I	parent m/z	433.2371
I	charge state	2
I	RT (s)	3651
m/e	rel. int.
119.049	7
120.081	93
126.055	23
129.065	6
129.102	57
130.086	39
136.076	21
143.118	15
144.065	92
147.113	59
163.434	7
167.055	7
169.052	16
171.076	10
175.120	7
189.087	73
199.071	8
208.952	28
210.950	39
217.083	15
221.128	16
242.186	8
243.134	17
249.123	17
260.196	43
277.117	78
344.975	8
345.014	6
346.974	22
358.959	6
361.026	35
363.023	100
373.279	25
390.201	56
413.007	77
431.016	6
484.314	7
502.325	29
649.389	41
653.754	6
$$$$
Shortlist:
* DTFELLK [high]
Mass error: +0.4 ppm; Matched intensity: 45%; Neutral mass: 864.460 Da; Order not shown by the fragments: D1-T2
Peaks accounted for: [(120.08, "imm. F"), (129.10, "y1-H2O"), (130.09, "y1-NH3"), (147.11, "y1"), (189.09, "a2"), (199.07, "b2-H2O"), (217.08, "b2"), (242.19, "y2-H2O"), (260.20, "y2"), (373.28, "y3"), (390.20, "int(FEL)"), (484.31, "y4-H2O"), (502.33, "y4"), (649.39, "y5")]

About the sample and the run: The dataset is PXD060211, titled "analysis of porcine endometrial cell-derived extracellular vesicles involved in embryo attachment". The specimen is from Sus scrofa domesticus. Digestion was done with trypsin. The instrument was Q Exactive.